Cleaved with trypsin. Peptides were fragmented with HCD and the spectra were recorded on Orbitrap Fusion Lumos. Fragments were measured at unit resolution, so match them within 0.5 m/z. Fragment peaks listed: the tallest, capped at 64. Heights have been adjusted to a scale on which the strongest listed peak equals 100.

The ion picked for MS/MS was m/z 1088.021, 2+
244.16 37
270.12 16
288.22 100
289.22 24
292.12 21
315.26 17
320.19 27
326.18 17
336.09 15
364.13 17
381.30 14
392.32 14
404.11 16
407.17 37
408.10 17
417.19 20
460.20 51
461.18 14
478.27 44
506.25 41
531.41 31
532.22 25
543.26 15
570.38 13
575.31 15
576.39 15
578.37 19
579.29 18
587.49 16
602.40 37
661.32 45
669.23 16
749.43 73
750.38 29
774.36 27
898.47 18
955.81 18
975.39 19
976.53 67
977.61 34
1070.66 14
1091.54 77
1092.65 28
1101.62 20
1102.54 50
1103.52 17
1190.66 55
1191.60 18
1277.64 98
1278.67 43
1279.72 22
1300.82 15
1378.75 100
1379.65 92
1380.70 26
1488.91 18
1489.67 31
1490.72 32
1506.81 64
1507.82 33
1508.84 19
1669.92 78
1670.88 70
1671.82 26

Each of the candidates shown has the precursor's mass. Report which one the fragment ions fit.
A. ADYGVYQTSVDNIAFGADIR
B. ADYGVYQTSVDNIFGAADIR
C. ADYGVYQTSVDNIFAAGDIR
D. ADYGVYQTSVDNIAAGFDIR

Choice C, ADYGVYQTSVDNIFAAGDIR. b and y ions matched in the spectrum: 14 for A, 14 for B, 16 for C and 13 for D.

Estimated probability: 0.99
Peak identities: 288.22: y2 | 407.17: b4 | 460.20: y4 | 461.18: y4 M+1 | 478.27: a5 | 506.25: b5 | 531.41: y5 | 602.40: y6 | 669.23: b6 | 749.43: y7 | 750.38: y7 M+1 | 898.47: b8 | 976.53: y9 | 977.61: y9 M+1 | 1091.54: y10 | 1092.65: y10 M+1 | 1190.66: y11 | 1191.60: y11 M+1 | 1277.64: y12 | 1278.67: y12 M+1 | 1378.75: y13 | 1379.65: y13 M+1 | 1506.81: y14 | 1507.82: y14 M+1 | 1669.92: y15 | 1670.88: y15 M+1